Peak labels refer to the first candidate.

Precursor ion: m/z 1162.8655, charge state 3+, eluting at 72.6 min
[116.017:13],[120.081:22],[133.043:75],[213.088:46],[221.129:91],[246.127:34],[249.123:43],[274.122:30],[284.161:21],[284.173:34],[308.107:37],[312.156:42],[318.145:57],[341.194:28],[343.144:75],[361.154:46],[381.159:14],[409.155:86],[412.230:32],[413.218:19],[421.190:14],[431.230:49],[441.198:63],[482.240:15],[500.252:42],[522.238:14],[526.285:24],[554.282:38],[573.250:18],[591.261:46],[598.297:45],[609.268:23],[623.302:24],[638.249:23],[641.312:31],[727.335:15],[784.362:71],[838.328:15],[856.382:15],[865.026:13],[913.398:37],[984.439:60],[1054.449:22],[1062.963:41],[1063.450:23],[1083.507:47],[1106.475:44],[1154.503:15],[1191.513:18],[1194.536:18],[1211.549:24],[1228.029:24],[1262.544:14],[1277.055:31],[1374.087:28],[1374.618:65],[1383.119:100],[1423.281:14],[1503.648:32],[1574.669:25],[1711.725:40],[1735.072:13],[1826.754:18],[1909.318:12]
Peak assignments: y27²⁺ (1383.119), a2 (221.129), b3 (409.155), imm(C(cam)) (133.043), int. C[+57.0215]LS-H2O (343.144), y8 (784.362), y13 (1374.618), int. PDVE (441.198), y10 (984.439), y11 (1083.507), int. C[+57.0215]LS (361.154), b5-H2O (591.261), int. PD (213.088), y6 (598.297), y22²⁺ (1106.475), b2 (249.123), int. PDV (312.156), y21²⁺ (1062.963), int. PDVEL (554.282), y9 (913.398), int. FC[+57.0215] (308.107), int. C[+57.0215]L-CO (246.127), y2 (284.173), y4 (412.230), y14 (1503.648), y25²⁺ (1277.055), int. PDVELS (641.312), int. C[+57.0215]L (274.122), y3 (341.194), y27-H2O²⁺ (1374.087), y12 (1211.549), b5 (609.268), imm(F) (120.081), y21-NH3²⁺ (1054.449), y12-NH3 (1194.536), y7 (727.335), y23-NH3²⁺ (1154.503), y16²⁺ (856.382), int. FC[+57.0215]L (421.190), b4 (522.238), a3 (381.159)
Match: TFC[+57.0215]LSLPDVELSPSGGN[+0.9840]HAEYQVAEGEGEAGHK (99%)
Modifications: carbamidomethylation on C3 and deamidation on N17 | Theoretical neutral mass: 3485.5681 Da | Bonds covered: 21 of 32 | From protein: Periaxin (PRX, Q9BXM0) | Location: 1271-1303 | Species: Homo sapiens | Measured neutral mass: 3485.575 Da | Order not shown by the fragments: T1-F2, P7-D8, V9-L11, P13-N17, H18-A19, G28-E29, H32-K33

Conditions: The origin of the sample is Homo sapiens. Protease used: trypsin. Dissociation method: HCD.